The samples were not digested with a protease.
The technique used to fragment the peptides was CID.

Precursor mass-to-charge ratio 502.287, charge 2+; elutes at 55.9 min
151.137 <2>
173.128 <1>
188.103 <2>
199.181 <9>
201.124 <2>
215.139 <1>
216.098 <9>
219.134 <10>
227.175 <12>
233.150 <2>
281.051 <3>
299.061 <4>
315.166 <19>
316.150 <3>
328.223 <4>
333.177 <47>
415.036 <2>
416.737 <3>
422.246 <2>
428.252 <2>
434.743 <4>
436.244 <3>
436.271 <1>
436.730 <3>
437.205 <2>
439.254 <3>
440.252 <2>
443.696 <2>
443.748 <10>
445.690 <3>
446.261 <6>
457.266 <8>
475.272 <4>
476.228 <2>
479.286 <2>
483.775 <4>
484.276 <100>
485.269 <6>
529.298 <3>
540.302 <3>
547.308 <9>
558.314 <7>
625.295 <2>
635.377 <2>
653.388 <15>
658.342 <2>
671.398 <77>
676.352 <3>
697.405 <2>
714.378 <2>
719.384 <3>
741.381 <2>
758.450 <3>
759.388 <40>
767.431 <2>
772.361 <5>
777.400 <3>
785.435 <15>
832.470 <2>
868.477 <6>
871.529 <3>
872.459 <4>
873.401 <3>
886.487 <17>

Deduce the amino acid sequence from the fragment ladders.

The precursor's neutral mass is 1002.559 Da, given m/z 502.287 and charge 2+.

Reading the y ions from the C-terminus, with water plus a proton (19.018) as the start:
y2 219.134: +200.116 = a gap consistent with L/I + S, or T + V
y3 333.177: +114.043 = N
y4 446.261: +113.084 = L/I
y5 547.308: +101.047 = T
y6 676.352: +129.044 = E
y7 777.400: +101.048 = T
Delta (MH+ - last y): 226.17 = a gap consistent with L/I + L/I

b ions read from the N-terminal end; the starting point is a proton (1.007):
b2 227.175: +226.168 = a gap consistent with L/I + L/I
b3 328.223: +101.048 = T
b4 457.266: +129.043 = E
b5 558.314: +101.048 = T
b6 671.398: +113.084 = L/I
b7 785.435: +114.037 = N
b8 886.487: +101.052 = T
Interval from the last b ion to the full peptide (MH+ less H2O): 99.07 = V

Reading, N- to C-terminus: [226.168 Da]TETLNTV (unresolved stretches are given as masses). L is written for L/I.

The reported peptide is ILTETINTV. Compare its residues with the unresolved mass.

226.168 = IL (calculated 226.168)
The whole peptide comes to 1002.560 Da, against 1002.559 measured.

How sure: 99%
What each peak is:
- 219.134: y2
- 333.177: y3
- 446.261: y4
- 547.308: y5
- 676.352: y6
- 777.400: y7
- 227.175: b2
- 328.223: b3
- 457.266: b4
- 558.314: b5
- 671.398: b6
- 785.435: b7
- 886.487: b8
- 201.124: y2-H2O
- 315.166: y3-H2O
- 316.150: y3-NH3
- 428.252: y4-H2O
- 529.298: y5-H2O
- 658.342: y6-H2O
- 759.388: y7-H2O
- 439.254: b4-H2O
- 540.302: b5-H2O
- 653.388: b6-H2O
- 767.431: b7-H2O
- 868.477: b8-H2O
- 199.181: a2
- 188.103: int NT-CO
- 215.139: int LT
- 216.098: int NT